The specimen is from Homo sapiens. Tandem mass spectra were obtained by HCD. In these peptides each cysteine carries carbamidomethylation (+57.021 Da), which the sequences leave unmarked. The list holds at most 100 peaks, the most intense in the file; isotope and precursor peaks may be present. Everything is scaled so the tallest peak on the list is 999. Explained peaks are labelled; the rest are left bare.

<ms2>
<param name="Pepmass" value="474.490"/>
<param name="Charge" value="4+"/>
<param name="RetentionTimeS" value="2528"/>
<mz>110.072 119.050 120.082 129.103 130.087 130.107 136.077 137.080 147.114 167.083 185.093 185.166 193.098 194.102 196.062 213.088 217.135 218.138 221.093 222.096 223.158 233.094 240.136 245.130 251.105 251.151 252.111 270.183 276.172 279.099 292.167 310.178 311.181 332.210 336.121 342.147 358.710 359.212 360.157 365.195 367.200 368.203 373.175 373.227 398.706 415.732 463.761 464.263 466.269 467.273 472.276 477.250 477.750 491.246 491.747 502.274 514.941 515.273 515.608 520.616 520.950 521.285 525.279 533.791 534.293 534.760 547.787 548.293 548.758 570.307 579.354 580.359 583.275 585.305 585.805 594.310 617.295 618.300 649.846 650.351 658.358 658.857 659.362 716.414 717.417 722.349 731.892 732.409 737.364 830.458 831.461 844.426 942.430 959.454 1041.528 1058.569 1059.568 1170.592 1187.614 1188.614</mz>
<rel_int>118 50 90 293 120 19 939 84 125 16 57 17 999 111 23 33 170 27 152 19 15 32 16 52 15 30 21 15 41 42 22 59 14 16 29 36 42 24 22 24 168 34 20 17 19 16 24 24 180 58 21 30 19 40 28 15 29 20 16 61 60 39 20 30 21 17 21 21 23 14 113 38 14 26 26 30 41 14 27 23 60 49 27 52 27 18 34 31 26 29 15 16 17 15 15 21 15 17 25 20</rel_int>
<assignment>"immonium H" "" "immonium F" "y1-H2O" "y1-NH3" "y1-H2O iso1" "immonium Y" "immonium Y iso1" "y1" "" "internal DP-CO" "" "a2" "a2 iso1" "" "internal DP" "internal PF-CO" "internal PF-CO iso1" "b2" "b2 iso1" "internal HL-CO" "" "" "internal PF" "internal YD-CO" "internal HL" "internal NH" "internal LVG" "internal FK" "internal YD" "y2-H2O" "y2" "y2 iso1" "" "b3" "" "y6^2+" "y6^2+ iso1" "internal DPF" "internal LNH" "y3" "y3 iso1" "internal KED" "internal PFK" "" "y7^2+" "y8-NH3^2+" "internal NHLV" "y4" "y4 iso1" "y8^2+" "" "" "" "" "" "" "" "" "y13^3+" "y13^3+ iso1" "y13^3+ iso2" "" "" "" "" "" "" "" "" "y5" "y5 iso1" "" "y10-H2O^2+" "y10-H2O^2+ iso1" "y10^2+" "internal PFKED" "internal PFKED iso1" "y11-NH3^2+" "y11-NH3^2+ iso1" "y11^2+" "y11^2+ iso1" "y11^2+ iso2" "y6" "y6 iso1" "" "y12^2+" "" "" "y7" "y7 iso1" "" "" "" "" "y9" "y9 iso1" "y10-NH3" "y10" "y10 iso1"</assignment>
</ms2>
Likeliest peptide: GYDPFKEDLNHLVGYK
Confidence: 0.99
Monoisotopic mass: 1893.9261 Da
Explained intensity: 88%
Organism: Homo sapiens
Order taken from the database: G1-Y2